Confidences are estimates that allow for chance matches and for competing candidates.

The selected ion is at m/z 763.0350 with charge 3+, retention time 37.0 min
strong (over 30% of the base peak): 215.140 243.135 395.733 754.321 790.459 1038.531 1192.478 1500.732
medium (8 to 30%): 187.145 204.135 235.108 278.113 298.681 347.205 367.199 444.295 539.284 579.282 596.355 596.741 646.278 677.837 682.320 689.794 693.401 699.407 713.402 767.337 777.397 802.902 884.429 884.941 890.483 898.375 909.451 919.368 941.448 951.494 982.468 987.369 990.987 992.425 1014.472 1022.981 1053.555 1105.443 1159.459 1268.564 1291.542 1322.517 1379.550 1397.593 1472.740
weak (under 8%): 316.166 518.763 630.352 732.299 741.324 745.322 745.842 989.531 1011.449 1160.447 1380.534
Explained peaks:
- y1+, 204.135
- a2+, 215.140
- b2+, 243.135
- y8-NH3++, 518.763
- y6+, 777.397
- y13++, 802.902
- y14++, 884.429
- y7+, 890.483
- y15++, 941.448
- y16-NH3++, 1014.472
- y16++, 1022.981
- y8+, 1053.555
- b11+, 1397.593
- y12-H2O+, 1472.740
Assignment: LEYNYNSHNVYIMADKQK(cam)
Est. probability: 0.30
Could also be: LEYNYNSHNVYIMADK(cam)QK, 0.10
Too few site-determining ions to place the modification firmly.
Observed mass: 2286.083 Da

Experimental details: Source species: Homo sapiens. The sample: strain: HEK293T; material: cells; genotype: overexpression of Flag-tagged human RIPK1; treatment: anti-Flag pull-down of Flag-RIPK1; extract: anti-Flag immunoprecipitate, in-gel tryptic digest. The peptides come from proteins digested with trypsin. How were the spectra acquired? On Orbitrap Fusion, using HCD.